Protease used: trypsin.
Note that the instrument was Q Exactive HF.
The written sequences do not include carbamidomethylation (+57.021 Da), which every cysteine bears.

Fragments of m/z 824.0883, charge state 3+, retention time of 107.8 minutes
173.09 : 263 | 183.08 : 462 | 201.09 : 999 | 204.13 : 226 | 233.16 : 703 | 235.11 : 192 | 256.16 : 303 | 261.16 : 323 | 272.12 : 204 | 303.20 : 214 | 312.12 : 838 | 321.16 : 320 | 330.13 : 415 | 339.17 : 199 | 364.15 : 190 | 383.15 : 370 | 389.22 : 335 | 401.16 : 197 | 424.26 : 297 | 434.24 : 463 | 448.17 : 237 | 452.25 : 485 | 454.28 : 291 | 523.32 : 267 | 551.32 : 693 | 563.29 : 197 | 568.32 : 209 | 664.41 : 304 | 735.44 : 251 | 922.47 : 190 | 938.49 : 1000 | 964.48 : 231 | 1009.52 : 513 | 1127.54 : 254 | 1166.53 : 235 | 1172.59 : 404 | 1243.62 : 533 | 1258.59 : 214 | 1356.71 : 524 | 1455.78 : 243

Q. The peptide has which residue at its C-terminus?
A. K (lysine).

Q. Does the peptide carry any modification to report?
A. None.

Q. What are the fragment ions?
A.
ion	m/z
a2	173.09
b2-H2O	183.08
b2	201.09
internal AY	235.11
internal AEA	272.12
b3-H2O	312.12
b3	330.13
internal PGPS	339.17
internal EAY	364.15
b4-H2O	383.15
internal PGPSL	452.25
y4	454.28
internal PGPSLV	551.32
y5	568.32
y8	938.49
y9	1009.52
y10	1172.59
y11	1243.62
y12	1356.71
y13	1455.78

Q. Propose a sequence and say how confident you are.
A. EAEAYPGPSLVIAYAPCINHGLK
Reliability: 99%
Alternative assignments: none found

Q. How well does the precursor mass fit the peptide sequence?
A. Calculated m/z: 824.0860; error: +2.8 ppm.

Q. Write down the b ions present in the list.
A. b2 and b3.

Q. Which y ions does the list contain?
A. y4, y5, y8, y9, y10, y11, y12 and y13.